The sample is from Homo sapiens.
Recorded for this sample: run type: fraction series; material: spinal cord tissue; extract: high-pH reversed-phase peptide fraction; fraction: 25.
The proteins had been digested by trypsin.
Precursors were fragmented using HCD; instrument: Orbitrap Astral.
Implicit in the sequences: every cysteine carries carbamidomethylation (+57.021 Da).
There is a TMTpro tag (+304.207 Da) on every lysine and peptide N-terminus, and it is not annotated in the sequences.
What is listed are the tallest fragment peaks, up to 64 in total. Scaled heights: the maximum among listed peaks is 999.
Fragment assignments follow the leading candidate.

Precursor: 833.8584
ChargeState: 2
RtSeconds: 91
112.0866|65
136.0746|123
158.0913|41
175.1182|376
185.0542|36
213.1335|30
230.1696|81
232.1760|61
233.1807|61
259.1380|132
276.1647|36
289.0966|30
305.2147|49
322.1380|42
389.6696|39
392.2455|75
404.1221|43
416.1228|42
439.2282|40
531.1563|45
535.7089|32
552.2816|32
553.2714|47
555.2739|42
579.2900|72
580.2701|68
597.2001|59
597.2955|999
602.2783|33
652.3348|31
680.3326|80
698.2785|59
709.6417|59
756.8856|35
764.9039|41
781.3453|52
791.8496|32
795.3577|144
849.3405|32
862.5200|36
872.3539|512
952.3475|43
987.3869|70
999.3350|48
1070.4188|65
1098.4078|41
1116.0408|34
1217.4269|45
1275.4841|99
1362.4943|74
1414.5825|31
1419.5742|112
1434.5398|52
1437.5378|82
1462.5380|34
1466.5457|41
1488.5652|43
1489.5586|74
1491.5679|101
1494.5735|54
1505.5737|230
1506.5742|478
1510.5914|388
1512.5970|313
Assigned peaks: y5 at 597.2955, y7 at 872.3539, y1 at 175.1182, b4 at 795.3577, y2-NH3 at 259.1380, Imm-Y at 136.0746, y10 at 1275.4841, b3 at 680.3326, b1 at 392.2455, y5-H2O at 579.2900, y8 at 987.3869, y5-NH3 at 580.2701, Imm-R-NH3 at 112.0866, b6 at 1070.4188, intact tag at 305.2147, internal CQD at 404.1221, internal TGY at 322.1380, y1-NH3 at 158.0913, y9-NH3 at 1098.4078, y3 at 439.2282, y2 at 276.1647, b2 at 552.2816, a3 at 652.3348, internal CQ at 289.0966
Plausible peptides:
1. SCQDCDTGYTR [confident]
Modifications: only the fixed ones | Formula: C59[13C]7H104N18[15N]2O26S2 | Calculated mass: 1665.7048 Da | Precursor error: -1.5 ppm | Matched intensity: 50% | Bonds covered: 8 of 10 | Peptide ends: one end was not made by the enzyme